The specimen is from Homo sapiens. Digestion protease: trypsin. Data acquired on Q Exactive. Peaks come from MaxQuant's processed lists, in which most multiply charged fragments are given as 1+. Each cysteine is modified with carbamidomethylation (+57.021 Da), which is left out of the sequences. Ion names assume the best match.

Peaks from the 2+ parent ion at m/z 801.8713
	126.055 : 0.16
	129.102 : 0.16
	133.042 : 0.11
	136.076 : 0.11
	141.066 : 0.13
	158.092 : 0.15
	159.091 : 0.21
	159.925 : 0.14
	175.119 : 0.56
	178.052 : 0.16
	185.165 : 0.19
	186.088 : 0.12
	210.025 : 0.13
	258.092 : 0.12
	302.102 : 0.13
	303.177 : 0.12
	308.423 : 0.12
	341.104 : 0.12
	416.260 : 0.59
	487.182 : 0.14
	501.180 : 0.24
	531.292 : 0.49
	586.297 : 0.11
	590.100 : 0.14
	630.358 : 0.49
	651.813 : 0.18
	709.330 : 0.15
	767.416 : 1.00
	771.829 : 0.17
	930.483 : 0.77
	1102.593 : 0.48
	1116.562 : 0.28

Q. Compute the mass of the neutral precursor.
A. 1601.728 Da, the result of (m/z minus 1.00728) times 2.

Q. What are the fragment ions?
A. 136.076 -> imm(Y), 158.092 -> a2, 159.091 -> imm(W), 175.119 -> y1, 186.088 -> b2, 303.177 -> y2, 341.104 -> b4-17, 416.260 -> y3, 487.182 -> b5, 531.292 -> y4, 630.358 -> y5, 651.813 -> y10^2, 709.330 -> y11^2, 767.416 -> y6, 930.483 -> y7, 1116.562 -> y8

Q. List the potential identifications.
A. ANDGEWYHVDIQR
Match probability: 99%

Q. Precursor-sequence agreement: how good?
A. A theoretical m/z of 801.8684 puts the error at +3.6 ppm.

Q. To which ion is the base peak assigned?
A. The peak at m/z 767.416 is y6: the last 6 residues (HVDIQR), charge 1+.